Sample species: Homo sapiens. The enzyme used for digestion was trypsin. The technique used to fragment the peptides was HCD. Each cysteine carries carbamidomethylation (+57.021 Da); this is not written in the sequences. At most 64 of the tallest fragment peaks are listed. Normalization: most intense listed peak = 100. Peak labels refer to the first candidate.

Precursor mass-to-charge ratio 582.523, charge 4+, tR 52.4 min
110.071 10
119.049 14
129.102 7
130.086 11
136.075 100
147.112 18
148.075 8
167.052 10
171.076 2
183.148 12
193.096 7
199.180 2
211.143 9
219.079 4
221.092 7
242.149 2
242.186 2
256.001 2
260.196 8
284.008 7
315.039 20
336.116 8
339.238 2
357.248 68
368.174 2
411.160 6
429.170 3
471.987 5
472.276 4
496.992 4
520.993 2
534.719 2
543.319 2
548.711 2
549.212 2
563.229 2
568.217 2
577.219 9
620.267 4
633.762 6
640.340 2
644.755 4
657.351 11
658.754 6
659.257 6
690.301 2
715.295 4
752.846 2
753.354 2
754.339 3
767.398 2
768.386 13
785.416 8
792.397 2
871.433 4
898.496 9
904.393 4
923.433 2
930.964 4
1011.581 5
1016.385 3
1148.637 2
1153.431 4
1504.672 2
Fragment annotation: imm(Y) (136.08); y3+ (357.25); y1+ (147.11); y7-NH3+ (768.39); internal PL-CO (183.15); y1-NH3+ (130.09); y6+ (657.35); imm(H) (110.07); y8+ (898.50); internal PL (211.14); b3+ (336.12); y2+ (260.20); y7+ (785.42); y1-H2O+ (129.10); a2+ (193.10); b2+ (221.09); b11++ isotope (659.26); b11++ (658.75); y9+ (1011.58); y4+ (472.28); y16++ (930.96); b12++ (715.30); y15-H2O++ (871.43); internal QNAD (429.17); y3-H2O+ (339.24); y10+ (1148.64); y7-H2O+ (767.40); internal HVM (368.17); internal LQ (242.15); y11++ (640.34); y2-H2O+ (242.19)
Peptide candidates:
* YGN(deam)MTEDHVMHLLQNADPLK	99%
Mods: deamidation on N3; Monoisotopic mass: 2326.0722 Da; Source protein: HLA class II histocompatibility antigen gamma chain (CD74, P04233); Measured neutral mass: 2326.063 Da; Residues whose order the peaks leave open: Y1-G2, T5-V9, N15-A16